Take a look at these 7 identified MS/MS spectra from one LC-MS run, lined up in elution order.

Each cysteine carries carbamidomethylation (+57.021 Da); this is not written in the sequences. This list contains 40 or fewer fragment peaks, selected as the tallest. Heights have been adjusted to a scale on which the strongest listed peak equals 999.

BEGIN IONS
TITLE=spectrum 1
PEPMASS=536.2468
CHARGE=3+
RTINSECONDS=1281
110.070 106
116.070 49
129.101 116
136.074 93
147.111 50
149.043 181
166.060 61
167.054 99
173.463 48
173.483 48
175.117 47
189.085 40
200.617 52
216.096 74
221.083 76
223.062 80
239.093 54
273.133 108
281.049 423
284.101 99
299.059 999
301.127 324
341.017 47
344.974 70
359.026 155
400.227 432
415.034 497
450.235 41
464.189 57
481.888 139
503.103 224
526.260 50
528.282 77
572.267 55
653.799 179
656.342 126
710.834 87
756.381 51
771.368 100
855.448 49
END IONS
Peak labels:
175.117: y1+ +R
400.227: y4+ +PAG
200.617: y4++
528.282: y5+ +Q
656.342: y7+ +GA
771.368: y8+ +D
450.235: y9++ +K
572.267: y11++ +ED
653.799: y12++ +Y
481.888: y13+++ +H
301.127: b2+ +YH
464.189: b3+ +Y
273.133: a2+
110.070: imm(H)
136.074: imm(Y)
Candidate: YHYEDKDGAQPAGR [confident]
Stretches of unproven order: E4-D5, G8-A9, P11-G13

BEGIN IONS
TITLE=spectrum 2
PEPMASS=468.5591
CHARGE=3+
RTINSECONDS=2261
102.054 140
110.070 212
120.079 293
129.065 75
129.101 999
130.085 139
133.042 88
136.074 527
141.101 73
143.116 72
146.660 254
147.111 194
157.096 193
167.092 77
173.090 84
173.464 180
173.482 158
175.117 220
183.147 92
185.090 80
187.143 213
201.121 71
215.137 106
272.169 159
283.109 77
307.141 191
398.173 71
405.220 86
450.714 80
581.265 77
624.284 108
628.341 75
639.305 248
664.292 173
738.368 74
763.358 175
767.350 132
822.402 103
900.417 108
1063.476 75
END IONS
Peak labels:
147.111: y1+ +K
307.141: y2+ +C
664.292: y5+ +VEE
763.358: y6+ +V
900.417: y7+ +H
450.714: y7++
1063.476: y8+ +Y
624.284: y10++ +SP
157.096: b2+ +GV
130.085: y1-NH3+
129.101: a2+
185.090: SP internal
102.054: imm(E)
110.070: imm(H)
133.042: imm(C(cam))
136.074: imm(Y)
Candidate: GVSPYHVVEECK [confident]
Protein's organism: Labeo rohita | Stretches of unproven order: G1-V2, S3-P4, V8-E10

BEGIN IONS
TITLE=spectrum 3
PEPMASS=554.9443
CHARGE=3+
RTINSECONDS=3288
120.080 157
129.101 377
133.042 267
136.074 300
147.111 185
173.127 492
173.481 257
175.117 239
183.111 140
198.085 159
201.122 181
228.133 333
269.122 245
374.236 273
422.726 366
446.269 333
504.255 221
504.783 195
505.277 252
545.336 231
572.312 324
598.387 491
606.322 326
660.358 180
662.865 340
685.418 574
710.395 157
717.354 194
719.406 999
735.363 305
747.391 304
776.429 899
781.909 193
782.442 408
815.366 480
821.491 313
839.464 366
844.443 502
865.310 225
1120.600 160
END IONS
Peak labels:
147.111: y1+ +K
598.387: y6+
685.418: y7+ +S
865.310: b7+
129.101: y1-H2O+
201.122: y2-NH3+
133.042: imm(C(cam))
Candidate: KPMGMCCISPVLAAK [probable]; else SLYHGQELETMGGLK [unlikely]
The fragments do not clearly separate these candidates.
Protein's organism: Labeo rohita | Stretches of unproven order: K1-C7, P10-A14

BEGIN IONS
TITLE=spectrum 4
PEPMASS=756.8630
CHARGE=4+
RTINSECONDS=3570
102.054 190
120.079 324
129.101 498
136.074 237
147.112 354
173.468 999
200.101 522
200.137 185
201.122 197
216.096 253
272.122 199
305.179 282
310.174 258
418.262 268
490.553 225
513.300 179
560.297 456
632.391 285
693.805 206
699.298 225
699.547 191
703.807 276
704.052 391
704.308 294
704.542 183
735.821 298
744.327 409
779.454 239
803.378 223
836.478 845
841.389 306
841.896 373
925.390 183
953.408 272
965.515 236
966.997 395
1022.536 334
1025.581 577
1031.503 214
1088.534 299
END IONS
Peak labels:
147.112: y1+ +K
305.179: y3+ +SA
418.262: y4+ +L
632.391: y6+ +TI
779.454: y7+ +F
836.478: y8+ +G
965.515: y9+ +E
1022.536: y10+ +G
560.297: y11++ +P
803.378: b7+
953.408: b18++
129.101: y1-H2O+
200.137: y2-H2O+
201.122: y2-NH3+
272.122: b5-NH3++
693.805: b13-H2O++
744.327: b14-H2O++
102.054: imm(E)
120.079: imm(F)
Candidate: KSTENDKEADANTTVEDGPGEGFTILSAK [probable]
Protein's organism: Labeo rohita | Stretches of unproven order: K1-K7, E8-G18, T24-I25, S27-A28

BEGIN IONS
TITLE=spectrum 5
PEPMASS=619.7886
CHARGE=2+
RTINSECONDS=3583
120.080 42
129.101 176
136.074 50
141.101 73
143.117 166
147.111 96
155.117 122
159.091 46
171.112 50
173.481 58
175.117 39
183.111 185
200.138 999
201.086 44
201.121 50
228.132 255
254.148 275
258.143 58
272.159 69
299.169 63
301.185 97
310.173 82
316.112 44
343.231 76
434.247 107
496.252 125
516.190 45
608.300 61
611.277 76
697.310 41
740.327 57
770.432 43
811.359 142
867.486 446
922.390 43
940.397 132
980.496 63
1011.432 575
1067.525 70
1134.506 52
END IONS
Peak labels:
147.111: y1+ +K
310.173: y2+ +Y
496.252: y3+ +W
611.277: y4+ +D
811.359: y6+ +AE
940.397: y7+ +E
1011.432: y8+ +A
228.132: b2+ +NI
299.169: b3+ +A
129.101: y1-H2O+
922.390: y7-H2O+
200.138: a2+
201.086: AE internal
316.112: AED internal
136.074: imm(Y)
159.091: imm(W)
Candidate: NIAEAEDWYK [confident]
Stretches of unproven order: N1-I2, A5-E6

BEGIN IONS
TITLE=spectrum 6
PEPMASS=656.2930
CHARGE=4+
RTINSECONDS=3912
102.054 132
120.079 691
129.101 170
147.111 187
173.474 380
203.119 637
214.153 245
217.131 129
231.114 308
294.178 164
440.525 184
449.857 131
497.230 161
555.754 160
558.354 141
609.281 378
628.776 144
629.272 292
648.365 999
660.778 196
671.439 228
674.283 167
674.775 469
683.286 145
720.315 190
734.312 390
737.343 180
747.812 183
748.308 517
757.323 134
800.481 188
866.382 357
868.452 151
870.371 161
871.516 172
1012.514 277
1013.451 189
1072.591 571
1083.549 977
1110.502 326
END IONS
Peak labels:
147.111: y1+ +K
294.178: y2+ +F
609.281: y5+ +GEE
737.343: y6+ +Q
866.382: y7+ +E
1013.451: y8+ +F
1110.502: y9+ +P
555.754: y9++
683.286: b12++
629.272: b16+++
129.101: y1-H2O+
720.315: y6-NH3+
674.283: b12-H2O++
674.775: b12-NH3++
747.812: b13-H2O++
748.308: b13-NH3++
870.371: b15-NH3++
102.054: imm(E)
120.079: imm(F)
Candidate: QGGWGAEHREPCFPFEQGEEFK [probable]
Stretches of unproven order: Q1-C12, G18-E20

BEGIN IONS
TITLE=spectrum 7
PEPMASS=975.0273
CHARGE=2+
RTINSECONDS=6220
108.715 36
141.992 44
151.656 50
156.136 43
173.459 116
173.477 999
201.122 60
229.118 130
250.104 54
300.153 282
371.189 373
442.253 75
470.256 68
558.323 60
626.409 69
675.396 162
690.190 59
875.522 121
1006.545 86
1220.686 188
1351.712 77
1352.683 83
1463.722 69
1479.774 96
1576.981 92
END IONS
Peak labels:
675.396: y7+
875.522: y9+ +SL
1006.545: y10+ +M
1220.686: y12+ +TL
1351.712: y13+ +M
1479.774: y14+ +Q
229.118: b2+ +DL
300.153: b3+ +A
371.189: b4+ +A
470.256: b5+ +V
201.122: a2+
Candidate: DLAAVQMTLMSLGSLAVTK [confident]
Protein's organism: Labeo rohita | Stretches of unproven order: D1-L2, T8-L9, S11-L12, G13-K19

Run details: The origin of the sample is Labeo rohita. Recorded for this sample: material: intestine tissue; treatment: vehicle (PBS injection); time: 48 hours post infection. Proteins were proteolysed with trypsin. The measurements used Orbitrap Fusion as the mass spectrometer and HCD for fragmentation.